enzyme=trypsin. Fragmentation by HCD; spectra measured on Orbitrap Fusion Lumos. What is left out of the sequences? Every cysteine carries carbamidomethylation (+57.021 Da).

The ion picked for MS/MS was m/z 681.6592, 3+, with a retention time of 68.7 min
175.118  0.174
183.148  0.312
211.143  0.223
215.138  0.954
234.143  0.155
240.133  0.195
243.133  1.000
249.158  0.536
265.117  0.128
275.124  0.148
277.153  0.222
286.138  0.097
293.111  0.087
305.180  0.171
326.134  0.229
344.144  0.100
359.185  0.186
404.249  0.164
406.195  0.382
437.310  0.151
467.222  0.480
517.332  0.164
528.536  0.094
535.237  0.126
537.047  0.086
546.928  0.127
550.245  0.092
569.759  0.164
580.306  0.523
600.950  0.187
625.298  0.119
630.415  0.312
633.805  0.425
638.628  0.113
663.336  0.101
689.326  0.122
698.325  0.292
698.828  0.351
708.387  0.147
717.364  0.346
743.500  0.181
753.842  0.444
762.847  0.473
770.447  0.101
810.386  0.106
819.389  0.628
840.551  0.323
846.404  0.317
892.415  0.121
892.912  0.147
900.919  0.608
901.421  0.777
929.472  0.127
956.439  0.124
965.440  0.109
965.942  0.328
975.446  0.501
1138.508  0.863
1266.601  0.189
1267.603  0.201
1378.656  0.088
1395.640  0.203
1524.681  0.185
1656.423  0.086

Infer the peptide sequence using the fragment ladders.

With m/z 681.6592 and charge 3+, the precursor has a neutral mass of 2041.956 Da.

With water plus a proton (19.018) as the starting point, the y ladder from the C-terminus reads:
y1 175.118: +156.100 = R
y3 467.222: +292.104 = possibly E + Y (order not shown)
y4 580.306: +113.084 = L/I
y5 717.364: +137.058 = H
y6 846.404: +129.040 = E
y7 975.446: +129.042 = E
y8 1138.508: +163.062 = Y
y9 1266.601: +128.093 = K
y10 1395.640: +129.039 = E
y11 1524.681: +129.041 = E
MH+ exceeds the last y ion by 518.28, corresponding to residues not identified by this step

b fragments, read from the N-terminus, starting with one proton (1.007):
b2 243.133: +242.126 = possibly E + L/I, or K + N (order not shown)
b3 406.195: +163.062 = Y

Across the two ladders, b 406.195 to the complement of y 1524.681: 113.09 = L/I

That gives {242.126}YLEEKYEEHL{292.104}R; these steps do not settle the rest. L stands for leucine or isoleucine, which have the same mass.

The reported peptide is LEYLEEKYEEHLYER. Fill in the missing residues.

242.126 Da is LE, whose residues add up to 242.127.
292.104 Da is YE, whose residues add up to 292.106.
Peptide mass: 2041.963 Da (calculated).

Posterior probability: 0.99
Matched peaks: 175.118 is y1; 215.138 is a2; 243.133 is b2; 249.158 is int. YL-CO; 265.117 is int. EY-CO; 277.153 is int. YL; 293.111 is int. EY; 359.185 is y5(2+); 406.195 is b3; 467.222 is y3; 535.237 is int. EYLE; 550.245 is int. EEKY; 569.759 is y8(2+); 580.306 is y4; 600.950 is y13(3+); 625.298 is y9-NH3(2+); 633.805 is y9(2+); 689.326 is y10-H2O(2+); 698.325 is y10(2+); 698.828 is y10(2+) 13C; 717.364 is y5; 753.842 is y11-H2O(2+); 762.847 is y11(2+); 810.386 is y12-H2O(2+); 819.389 is y12(2+); 846.404 is y6; 900.919 is y13(2+); 901.421 is y13(2+) 13C; 956.439 is y14-H2O(2+); 965.440 is y14(2+); 975.446 is y7; 1138.508 is y8; 1266.601 is y9; 1267.603 is y9 13C; 1395.640 is y10; 1524.681 is y11